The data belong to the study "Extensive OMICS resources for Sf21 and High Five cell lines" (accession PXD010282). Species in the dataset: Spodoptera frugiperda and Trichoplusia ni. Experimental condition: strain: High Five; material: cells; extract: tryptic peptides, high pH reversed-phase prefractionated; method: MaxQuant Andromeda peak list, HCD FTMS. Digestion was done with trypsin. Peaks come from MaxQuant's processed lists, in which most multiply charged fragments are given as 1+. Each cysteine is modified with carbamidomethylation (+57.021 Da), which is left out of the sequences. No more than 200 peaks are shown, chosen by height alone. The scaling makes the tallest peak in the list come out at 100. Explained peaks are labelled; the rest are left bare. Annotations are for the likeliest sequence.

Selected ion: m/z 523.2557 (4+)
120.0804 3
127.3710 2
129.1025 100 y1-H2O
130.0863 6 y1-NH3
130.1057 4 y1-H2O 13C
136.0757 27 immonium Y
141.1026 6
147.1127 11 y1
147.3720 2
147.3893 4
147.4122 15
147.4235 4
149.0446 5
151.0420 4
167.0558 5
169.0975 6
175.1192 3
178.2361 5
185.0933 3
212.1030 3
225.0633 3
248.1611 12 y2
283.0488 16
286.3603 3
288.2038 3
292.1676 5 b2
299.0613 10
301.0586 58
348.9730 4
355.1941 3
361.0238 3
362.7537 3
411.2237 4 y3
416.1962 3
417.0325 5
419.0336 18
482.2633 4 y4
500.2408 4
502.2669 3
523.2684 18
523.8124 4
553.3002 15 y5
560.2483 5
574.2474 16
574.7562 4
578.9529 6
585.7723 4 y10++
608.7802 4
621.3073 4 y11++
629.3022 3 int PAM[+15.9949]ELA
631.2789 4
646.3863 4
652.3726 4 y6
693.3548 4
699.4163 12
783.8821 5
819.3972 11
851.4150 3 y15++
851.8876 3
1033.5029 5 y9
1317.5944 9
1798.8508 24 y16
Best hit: YKPAM[+15.9949]ELAHEDHVAAYTK, 99%
Modifications: oxidation on M5; Elemental formula: C93H140N24O29S; Theoretical neutral mass: 2088.9939 Da; Error: -0.1 ppm; Explained intensity: 42%; Cleavages seen: 11 of 17; From protein: Phosphatidylinositol-3-phosphatase SAC1 (LOC113494355, A0A7E5VJJ6); Protein positions: 275-292; Taxon: Trichoplusia ni; Residues the ladder does not order: Y1-K2, A4-L7, E10-H12